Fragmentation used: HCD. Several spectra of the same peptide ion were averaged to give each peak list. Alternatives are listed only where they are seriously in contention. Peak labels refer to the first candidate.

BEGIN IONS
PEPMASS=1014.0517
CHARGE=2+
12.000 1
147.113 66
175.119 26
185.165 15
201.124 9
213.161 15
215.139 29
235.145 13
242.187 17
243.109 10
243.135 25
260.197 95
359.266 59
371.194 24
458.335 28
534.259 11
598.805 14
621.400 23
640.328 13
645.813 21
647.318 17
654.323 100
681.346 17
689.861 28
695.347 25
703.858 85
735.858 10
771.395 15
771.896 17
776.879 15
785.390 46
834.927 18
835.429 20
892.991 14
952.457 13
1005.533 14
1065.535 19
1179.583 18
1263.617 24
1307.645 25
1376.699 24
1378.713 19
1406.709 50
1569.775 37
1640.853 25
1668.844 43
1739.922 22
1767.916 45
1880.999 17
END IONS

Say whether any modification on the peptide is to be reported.
Modifications to report: none.

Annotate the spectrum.
654.32 is b10++; 260.20 is y2; 703.86 is b11++; 147.11 is y1; 359.27 is y3; 1406.71 is b11; 785.39 is b12++; 1767.92 is b14; 1668.84 is b13; 1569.78 is b12; 215.14 is a2; 458.34 is y4; 1307.65 is b10; 1640.85 is a13; 243.14 is b2; 695.35 is b11-NH3++; 371.19 is b3; 621.40 is y5; 1739.92 is a14; 645.81 is b10-NH3++; 835.43 is b13++ 13C; 1065.54 is b8; 1378.71 is a11; 834.93 is b13++; 1179.58 is b9; 1881.00 is b15; 242.19 is y2-H2O; 776.88 is b12-NH3++; 185.17 is VL-CO internal; 213.16 is VL internal; 1005.53 is p-NH3++; 892.99 is y14++; 952.46 is b7; 534.26 is b4; 243.11 is NQ internal

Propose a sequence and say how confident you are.
LEQYFDRINQVYVVLK
How sure: near certain, 99%

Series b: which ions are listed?
b2, b3, b4, b7, b8, b9, b10, b11, b12, b13, b14 and b15.

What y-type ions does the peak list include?
y1, y2, y3, y4, y5 and y14.

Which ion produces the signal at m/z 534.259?
The signal at m/z 534.259 is annotated b4: the first 4 residues (LEQY), charge 1+.

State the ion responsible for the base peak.
mz=654.323; ion=b10++; description=the first 10 residues (LEQYFDRINQ), charge 2+